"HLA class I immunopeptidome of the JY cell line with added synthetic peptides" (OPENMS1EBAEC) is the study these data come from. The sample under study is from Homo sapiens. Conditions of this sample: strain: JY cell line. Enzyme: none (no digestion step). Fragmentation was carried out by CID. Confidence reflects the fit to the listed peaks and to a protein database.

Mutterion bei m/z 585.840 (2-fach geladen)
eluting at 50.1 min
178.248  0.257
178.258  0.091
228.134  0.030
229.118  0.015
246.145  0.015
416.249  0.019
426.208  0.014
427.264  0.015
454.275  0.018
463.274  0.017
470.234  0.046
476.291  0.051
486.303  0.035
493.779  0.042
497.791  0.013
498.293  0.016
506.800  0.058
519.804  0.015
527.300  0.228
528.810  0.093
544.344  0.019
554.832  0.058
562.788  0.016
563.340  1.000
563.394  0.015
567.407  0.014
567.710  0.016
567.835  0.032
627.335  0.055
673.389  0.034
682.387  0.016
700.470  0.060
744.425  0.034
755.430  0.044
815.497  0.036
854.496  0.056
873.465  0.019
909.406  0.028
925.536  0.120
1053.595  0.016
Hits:
#1 ALIEAEKVAQV, 0.99
Calculated mass: 1169.6656 Da; Cleavages seen: 9 of 10; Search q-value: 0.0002; From protein: Erlin-2 (ERLIN2, O94905); Organism: Homo sapiens; Observed mass: 1169.665 Da; Residues whose order the peaks leave open: A1-L2
What each peak is:
| m/z | ion |
|---|---|
| 228.134 | y2-H2O |
| 229.118 | y2-NH3 |
| 246.145 | y2 |
| 416.249 | y4 |
| 427.264 | internal KVAQ |
| 463.274 | b9²⁺ |
| 493.779 | y9²⁺ |
| 498.293 | b5 |
| 527.300 | b10²⁺ |
| 544.344 | y5 |
| 627.335 | b6 |
| 673.389 | y6 |
| 744.425 | y7 |
| 755.430 | b7 |
| 854.496 | b8 |
| 873.465 | y8 |
| 925.536 | b9 |
| 1053.595 | b10 |